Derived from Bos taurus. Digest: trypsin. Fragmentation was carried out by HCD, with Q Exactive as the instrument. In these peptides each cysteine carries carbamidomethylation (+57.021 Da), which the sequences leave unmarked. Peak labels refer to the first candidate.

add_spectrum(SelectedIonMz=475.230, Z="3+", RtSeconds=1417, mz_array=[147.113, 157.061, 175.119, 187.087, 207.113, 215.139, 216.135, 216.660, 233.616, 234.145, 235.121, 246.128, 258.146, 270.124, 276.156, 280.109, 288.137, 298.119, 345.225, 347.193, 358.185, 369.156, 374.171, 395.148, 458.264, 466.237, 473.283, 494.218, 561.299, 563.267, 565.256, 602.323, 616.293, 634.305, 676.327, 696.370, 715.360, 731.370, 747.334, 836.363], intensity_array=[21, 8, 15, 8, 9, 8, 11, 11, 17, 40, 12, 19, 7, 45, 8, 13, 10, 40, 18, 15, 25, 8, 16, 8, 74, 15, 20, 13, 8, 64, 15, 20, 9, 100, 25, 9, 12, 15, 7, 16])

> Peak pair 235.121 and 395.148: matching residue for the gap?
The gap amounts to 160.027; the matching residue is cysteine (C) with carbamidomethylation at residue mass 160.031.

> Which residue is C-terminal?
Arginine, i.e. R.

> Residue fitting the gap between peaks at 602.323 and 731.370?
The match is glutamate (E): gap 129.047, residue mass 129.043.

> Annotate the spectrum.
y1 +R 175.119; y3 +GL 345.225; y4 +Q 473.283; y5 +E 602.323; y6 +E 731.370; b2 +PH 235.121; b3 +C 395.148; b4 +V 494.218; b5 +A 565.256

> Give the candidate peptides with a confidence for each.
PHCVAQEEQGLR (0.99)